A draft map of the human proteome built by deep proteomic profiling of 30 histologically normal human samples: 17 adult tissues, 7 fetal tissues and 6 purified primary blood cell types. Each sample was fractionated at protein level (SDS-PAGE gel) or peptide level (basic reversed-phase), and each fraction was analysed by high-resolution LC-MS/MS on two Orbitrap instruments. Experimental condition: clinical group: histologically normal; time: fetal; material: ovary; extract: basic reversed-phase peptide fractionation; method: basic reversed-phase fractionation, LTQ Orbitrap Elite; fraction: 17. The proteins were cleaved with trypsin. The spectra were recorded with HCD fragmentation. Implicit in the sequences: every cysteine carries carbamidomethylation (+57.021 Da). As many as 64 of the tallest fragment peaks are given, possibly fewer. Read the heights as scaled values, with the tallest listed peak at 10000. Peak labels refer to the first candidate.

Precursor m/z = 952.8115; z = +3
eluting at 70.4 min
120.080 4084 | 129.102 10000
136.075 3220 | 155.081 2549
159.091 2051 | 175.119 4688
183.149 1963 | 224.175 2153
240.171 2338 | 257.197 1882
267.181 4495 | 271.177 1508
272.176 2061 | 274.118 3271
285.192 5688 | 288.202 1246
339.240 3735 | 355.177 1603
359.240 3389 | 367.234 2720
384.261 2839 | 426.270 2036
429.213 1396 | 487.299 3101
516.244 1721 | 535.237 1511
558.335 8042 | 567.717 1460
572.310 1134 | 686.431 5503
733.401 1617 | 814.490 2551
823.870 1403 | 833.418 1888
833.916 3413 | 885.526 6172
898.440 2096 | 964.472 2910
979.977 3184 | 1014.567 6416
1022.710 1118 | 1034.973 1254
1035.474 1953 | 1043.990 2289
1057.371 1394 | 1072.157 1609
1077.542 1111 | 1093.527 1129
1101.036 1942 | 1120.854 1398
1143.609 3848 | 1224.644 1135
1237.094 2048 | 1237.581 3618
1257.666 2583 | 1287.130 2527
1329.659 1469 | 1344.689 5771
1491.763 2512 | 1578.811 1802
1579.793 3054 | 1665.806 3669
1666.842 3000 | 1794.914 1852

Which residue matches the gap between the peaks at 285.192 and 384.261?
Gap: 99.069 | Match: valine (V) | Residue mass: 99.068

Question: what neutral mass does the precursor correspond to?
Subtract 1.00728 from the m/z and multiply the result by 3: 2855.413 Da.

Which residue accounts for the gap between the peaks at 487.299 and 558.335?
Spacing 71.036 -> alanine (A), residue mass 71.037.

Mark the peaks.
175.119 y1, 288.202 y2, 359.240 y3, 487.299 y4, 558.335 y5, 686.431 y6, 814.490 y7, 885.526 y8, 1014.567 y9, 1143.609 y10, 572.310 y10^2, 1257.666 y11, 1344.689 y12, 1491.763 y13, 1665.806 y15, 833.418 y15^2, 1043.990 y18^2, 1237.094 y21^2, 285.192 b2, 384.261 b3, 271.177 y2-17, 1034.973 y18-18^2, 1035.474 y18-17^2, 267.181 b2-18, 367.234 b3-17, 257.197 a2, 274.118 int. SW, 429.213 int. WLE, 516.244 int. SWLE, 535.237 int. LEYE, 120.080 immonium F, 136.075 immonium Y, 159.091 immonium W, 833.916 y15^2 M+1

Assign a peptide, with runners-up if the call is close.
#1 [Carbamyl]-KIVSWLEYESSFSNEEAQKAQALR - near certain, 99%

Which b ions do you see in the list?
b2 and b3.

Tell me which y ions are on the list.
y1, y2, y3, y4, y5, y6, y7, y8, y9, y10, y11, y12, y13, y15, y18 and y21.

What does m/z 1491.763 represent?
m/z 1491.763 is y13: the last 13 residues (FSNEEAQKAQALR), charge 1+.

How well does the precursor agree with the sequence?
Error +1.3 ppm vs. calculated m/z 952.8103.